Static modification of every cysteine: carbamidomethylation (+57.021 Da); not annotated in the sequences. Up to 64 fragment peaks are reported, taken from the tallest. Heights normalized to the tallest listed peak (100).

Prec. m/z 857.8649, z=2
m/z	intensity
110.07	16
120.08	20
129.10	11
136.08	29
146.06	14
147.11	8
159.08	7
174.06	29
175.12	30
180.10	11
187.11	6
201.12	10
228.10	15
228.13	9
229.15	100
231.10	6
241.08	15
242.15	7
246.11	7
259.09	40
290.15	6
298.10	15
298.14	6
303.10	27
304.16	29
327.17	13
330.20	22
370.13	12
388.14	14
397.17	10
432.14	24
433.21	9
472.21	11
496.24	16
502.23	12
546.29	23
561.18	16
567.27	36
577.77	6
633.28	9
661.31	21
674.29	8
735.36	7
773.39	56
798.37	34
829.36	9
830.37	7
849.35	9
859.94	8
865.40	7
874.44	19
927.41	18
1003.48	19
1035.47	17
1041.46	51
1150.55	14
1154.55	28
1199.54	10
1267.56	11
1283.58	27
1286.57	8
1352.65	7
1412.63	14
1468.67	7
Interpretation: (ac)-MEEELNEHDLEER, probability 0.99
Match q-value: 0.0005
Neutral mass: 1713.715 Da
Labelled peaks: y(1) (175.12), y(2) (304.16), y(3) (433.21), y(4) (546.29), y(5) (661.31), y(6) (798.37), y(7) (927.41), y(8) (1041.46), y(9) (1154.55), y(9)++ (577.77), y(10) (1283.58), y(11) (1412.63), b(1) (174.06), b(2) (303.10), b(3) (432.14), b(4) (561.18), y(10)-H2O++ (633.28), a(1) (146.06), precursor-NH3++ (849.35), internal EEE-H2O (370.13), internal EEE (388.14), imm(H) (110.07)

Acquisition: Species in the dataset: Spodoptera frugiperda and Trichoplusia ni. Peptides were produced with trypsin as the protease. Fragment peaks have been charge-reduced to 1+ wherever their charge could be determined.